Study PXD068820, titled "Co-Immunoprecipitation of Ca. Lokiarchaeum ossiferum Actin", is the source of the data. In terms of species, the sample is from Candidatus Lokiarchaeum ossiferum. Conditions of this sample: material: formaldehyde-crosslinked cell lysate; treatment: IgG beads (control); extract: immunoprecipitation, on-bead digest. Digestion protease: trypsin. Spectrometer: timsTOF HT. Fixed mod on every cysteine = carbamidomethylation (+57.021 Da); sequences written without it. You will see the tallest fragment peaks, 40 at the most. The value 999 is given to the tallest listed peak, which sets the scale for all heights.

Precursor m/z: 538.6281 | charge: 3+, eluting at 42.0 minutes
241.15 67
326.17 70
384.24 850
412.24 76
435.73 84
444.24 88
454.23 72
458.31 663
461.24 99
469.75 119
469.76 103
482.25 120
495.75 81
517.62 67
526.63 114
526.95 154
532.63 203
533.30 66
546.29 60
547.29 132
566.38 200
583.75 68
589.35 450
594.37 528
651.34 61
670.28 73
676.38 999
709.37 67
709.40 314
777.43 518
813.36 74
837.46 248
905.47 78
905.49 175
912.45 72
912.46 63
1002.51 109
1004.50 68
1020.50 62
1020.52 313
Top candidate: RINPLDQTSMALVR - 99%
Modifications: none
Chemical formula: C68H120N22O21S
Calculated mass: 1612.8719 Da
Precursor mass error: -5.8 ppm
Explained intensity: 75%
Bonds covered: 8 of 13
Organism: Candidatus Lokiarchaeum
Measured neutral mass: 1612.862 Da
Order taken from the database: R1-N3, A11-R14
Fragment matches: 676.38 -> y6, 384.24 -> b3, 458.31 -> y4, 594.37 -> b5, 777.43 -> y7, 589.35 -> y5, 709.40 -> b6, 1020.52 -> y9, 837.46 -> b7, 532.63 -> parent-H2O^3, 905.49 -> y8, 1002.51 -> y9-H2O, 469.76 -> b8^2, 461.24 -> b8-NH3^2, 444.24 -> y8-H2O^2, 454.23 -> int PLDQ, 326.17 -> int PLD, 241.15 -> b4^2